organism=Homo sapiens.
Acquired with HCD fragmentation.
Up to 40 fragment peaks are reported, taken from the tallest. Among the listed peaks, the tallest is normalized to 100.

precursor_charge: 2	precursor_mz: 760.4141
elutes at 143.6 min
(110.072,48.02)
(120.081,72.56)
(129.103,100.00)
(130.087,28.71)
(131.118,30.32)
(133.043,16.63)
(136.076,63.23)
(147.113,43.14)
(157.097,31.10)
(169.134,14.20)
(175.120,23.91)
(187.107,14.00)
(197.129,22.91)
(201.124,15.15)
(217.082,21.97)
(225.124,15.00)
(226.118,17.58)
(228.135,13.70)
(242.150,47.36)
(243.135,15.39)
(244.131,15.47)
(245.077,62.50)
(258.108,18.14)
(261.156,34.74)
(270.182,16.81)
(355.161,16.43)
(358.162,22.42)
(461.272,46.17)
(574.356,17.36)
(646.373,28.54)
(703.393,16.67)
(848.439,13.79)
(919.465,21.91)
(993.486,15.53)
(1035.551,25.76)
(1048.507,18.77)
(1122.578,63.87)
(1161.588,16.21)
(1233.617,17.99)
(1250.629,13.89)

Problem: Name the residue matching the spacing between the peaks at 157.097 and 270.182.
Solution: The spacing comes out at 113.085. That corresponds to leucine or isoleucine (L/I), residue mass 113.084.

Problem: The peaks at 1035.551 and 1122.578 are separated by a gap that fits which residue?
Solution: Gap of 87.027 observed, consistent with residue mass 87.032 for serine (S).

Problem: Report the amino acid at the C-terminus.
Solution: Lysine, K.

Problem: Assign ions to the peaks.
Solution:
* 147.113 = y1+
* 261.156 = y2+
* 461.272 = y4+
* 574.356 = y5+
* 703.393 = y6+
* 1035.551 = y9+
* 1122.578 = y10+
* 1250.629 = y11+
* 157.097 = b2+
* 270.182 = b3+
* 130.087 = y1-NH3+
* 244.131 = y2-NH3+
* 1233.617 = y11-NH3+
* 129.103 = a2+
* 201.124 = int(LS)
* 225.124 = int(EL-H2O)
* 228.135 = int(LN)
* 242.150 = int(LQ)
* 243.135 = int(EL)
* 258.108 = int(QE)
* 120.081 = imm F

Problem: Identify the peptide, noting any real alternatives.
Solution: GVLQSGFQELSLNK [very strong]

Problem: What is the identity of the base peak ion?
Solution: m/z 129.103, ion a2+, the first 2 residues (GV), charge 1+, minus CO.

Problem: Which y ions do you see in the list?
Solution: y1, y2, y4, y5, y6, y9, y10 and y11.

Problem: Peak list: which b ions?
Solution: b2 and b3.

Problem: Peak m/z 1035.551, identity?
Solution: The identity of the m/z 1035.551 peak is y9+: the last 9 residues (GFQELSLNK), charge 1+.